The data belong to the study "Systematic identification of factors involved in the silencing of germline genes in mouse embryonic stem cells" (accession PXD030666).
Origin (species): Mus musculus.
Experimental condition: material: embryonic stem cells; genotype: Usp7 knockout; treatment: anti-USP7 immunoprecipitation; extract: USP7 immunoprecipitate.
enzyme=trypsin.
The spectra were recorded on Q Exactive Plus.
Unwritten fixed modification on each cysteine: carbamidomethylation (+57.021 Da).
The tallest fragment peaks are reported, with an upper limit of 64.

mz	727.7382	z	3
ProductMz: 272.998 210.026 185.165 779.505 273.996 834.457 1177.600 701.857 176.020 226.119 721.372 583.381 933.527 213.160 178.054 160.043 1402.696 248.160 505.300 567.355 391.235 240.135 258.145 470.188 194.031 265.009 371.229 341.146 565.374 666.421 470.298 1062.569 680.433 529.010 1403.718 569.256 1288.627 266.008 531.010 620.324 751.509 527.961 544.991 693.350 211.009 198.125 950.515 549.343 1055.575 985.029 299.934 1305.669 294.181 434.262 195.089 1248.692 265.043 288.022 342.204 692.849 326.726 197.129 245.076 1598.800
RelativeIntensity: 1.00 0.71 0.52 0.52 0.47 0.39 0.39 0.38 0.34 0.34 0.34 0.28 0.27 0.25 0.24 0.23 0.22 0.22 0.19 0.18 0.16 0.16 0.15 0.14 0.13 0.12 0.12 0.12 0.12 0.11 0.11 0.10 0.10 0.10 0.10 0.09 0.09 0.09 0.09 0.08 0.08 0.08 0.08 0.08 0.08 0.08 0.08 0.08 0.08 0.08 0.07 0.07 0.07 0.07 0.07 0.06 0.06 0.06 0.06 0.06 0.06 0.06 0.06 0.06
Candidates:
1) LVEKLPVPQN(+0.98)EVITDASVTK [very strong, 98%]
Modified residues: deamidation on N10; Molecular formula: C97H165N23O33; Calculated monoisotopic mass: 2180.1940 Da; Residues whose order the peaks leave open: L1-V2, S17-V18, T19-K20
Fragment ions: 248.160 (y2); 434.262 (y4); 505.300 (y5); 620.324 (y6); 721.372 (y7); 834.457 (y8); 933.527 (y9); 1062.569 (y10); 1177.600 (y11); 1305.669 (y12); 1402.696 (y13); 701.857 (y13++); 985.029 (y18++); 213.160 (b2); 342.204 (b3); 470.298 (b4); 583.381 (b5); 680.433 (b6); 779.505 (b7); 1248.692 (b11); 1288.627 (y12-NH3); 692.849 (y13-H2O++); 693.350 (y13-NH3++); 565.374 (b5-H2O); 185.165 (a2); 751.509 (a7); 197.129 (int. PV); 198.125 (int. PQ-CO); 226.119 (int. PQ); 240.135 (int. EK-H2O); 245.076 (int. N(+0.98)E); 258.145 (int. EK); 294.181 (int. PVP); 341.146 (int. PQN(+0.98)); 371.229 (int. EKL); 470.188 (int. PQN(+0.98)E); 569.256 (int. PQN(+0.98)EV)